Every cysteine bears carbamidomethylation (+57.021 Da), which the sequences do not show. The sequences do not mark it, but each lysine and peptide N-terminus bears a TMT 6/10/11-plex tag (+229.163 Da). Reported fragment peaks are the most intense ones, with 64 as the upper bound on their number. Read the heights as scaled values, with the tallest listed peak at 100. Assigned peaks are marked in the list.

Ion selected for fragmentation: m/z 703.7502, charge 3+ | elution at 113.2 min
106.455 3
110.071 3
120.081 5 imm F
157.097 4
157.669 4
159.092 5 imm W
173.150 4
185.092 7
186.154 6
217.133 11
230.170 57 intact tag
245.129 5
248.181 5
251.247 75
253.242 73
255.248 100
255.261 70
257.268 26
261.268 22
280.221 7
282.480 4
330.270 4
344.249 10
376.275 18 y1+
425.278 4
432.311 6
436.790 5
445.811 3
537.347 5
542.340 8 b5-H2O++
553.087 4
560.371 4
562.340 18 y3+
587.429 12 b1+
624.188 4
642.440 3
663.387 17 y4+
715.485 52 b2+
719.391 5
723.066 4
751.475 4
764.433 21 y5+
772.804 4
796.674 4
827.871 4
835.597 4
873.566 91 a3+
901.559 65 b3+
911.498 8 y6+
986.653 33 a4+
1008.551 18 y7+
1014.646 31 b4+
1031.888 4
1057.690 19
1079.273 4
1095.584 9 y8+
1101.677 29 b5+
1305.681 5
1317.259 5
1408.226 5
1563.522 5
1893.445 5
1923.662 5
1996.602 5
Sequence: KQWISPFTTGEK
Assignment confidence: almost certain, 99%
Mods: only the fixed ones | Theoretical neutral mass: 2108.2239 Da | Mass error: +2.3 ppm | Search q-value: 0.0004

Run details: Sample species: Cyprinodon variegatus. Sample details: run type: fraction series; material: liver; sex: male; TMT mix: 5 ethinyl estradiol 100 ng/L pools and 5 solvent control (DMSO) pools; time: 7 days exposure. Digested with trypsin. Source instrument: LTQ Orbitrap Elite.